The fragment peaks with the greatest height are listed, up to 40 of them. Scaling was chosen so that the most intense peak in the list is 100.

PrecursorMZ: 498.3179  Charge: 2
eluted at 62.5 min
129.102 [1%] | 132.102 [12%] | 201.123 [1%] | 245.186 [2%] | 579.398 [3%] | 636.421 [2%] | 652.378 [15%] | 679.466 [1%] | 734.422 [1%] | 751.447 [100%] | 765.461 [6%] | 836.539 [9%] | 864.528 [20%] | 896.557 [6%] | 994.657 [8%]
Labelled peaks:
132.102 y1
245.186 y2
896.557 y8
579.398 b5
636.421 b6
751.447 b7
864.528 b8
734.422 b7-NH3
836.539 a8
652.378 internal PRLLGD
Sequence: VPRLLGDIL
Match confidence: very strong, 98%
Modifications: none | Molecular formula: C46H82N12O12 | Theoretical neutral mass: 994.6175 Da | Error: +3.7 ppm | Explained intensity: 91% | Bonds covered: 5 of 8 | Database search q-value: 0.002 | Source protein: Mitochondrial carrier homolog 2 (MTCH2, Q9Y6C9) | Location: 183-191 | Observed mass: 994.621 Da | Stretches of unproven order: P2-L5

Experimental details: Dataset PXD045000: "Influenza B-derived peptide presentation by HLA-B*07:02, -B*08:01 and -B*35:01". Biological source: Homo sapiens. Recorded for this sample: strain: C1R.B*07:02; material: B-lymphoblastoid cells; genotype: transfected with HLA-B*07:02; treatment: uninfected; extract: HLA class I peptides immunopurified with W6/32 antibody; fraction: pool 6. No digest: the peptides were measured without adding a protease. MS instrument: Q Exactive.